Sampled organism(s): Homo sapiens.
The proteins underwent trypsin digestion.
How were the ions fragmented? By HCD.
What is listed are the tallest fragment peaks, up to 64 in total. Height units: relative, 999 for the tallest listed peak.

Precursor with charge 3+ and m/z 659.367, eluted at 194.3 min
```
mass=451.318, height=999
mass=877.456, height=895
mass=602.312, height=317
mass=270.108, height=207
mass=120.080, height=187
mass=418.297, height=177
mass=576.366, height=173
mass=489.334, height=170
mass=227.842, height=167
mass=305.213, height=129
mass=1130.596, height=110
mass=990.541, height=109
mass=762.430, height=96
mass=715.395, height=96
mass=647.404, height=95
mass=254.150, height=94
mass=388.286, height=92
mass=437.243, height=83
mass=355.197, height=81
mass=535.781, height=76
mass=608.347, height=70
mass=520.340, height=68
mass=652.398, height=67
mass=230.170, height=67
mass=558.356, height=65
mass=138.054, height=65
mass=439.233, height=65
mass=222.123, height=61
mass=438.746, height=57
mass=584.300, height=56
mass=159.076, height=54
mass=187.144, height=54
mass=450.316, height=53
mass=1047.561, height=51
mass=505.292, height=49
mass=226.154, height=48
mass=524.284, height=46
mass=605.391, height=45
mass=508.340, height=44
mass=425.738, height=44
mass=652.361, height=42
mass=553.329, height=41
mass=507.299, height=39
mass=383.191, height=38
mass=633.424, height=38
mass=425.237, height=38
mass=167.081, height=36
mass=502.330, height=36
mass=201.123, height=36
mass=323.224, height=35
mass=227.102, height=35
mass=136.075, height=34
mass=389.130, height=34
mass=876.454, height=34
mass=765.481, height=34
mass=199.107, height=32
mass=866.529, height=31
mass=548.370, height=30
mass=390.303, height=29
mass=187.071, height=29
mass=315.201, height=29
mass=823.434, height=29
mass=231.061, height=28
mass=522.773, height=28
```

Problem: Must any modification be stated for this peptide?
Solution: The answer is yes: a TMTpro tag on the N-terminus, trioxidation on C12 and a TMTpro tag on K13.

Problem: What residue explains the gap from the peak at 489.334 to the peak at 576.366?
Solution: With a residue mass of 87.032, serine (S) matches the gap of 87.032.

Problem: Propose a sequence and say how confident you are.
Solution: (tmtpro)-LASADDIGTLIC(triox)K(tmtpro)
Conf.: highly likely
Alternatives: -

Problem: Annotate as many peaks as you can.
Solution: 159.076 (int AS) | 187.071 (int AD) | 231.061 (int DD) | 305.213 (whole tag) | 389.130 (int SADD) | 390.303 (a1) | 418.297 (b1) | 451.318 (y1) | 489.334 (b2) | 548.370 (a3) | 558.356 (b3-H2O) | 576.366 (b3) | 584.300 (y2-H2O) | 602.312 (y2) | 647.404 (b4) | 715.395 (y3) | 762.430 (b5) | 877.456 (b6) | 990.541 (b7) | 1047.561 (b8) | 1130.596 (b9-H2O)

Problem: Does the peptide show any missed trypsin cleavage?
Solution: No, none.

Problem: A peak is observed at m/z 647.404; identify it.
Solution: What appears at m/z 647.404 is b4, namely the first 4 residues (LASA), charge 1+.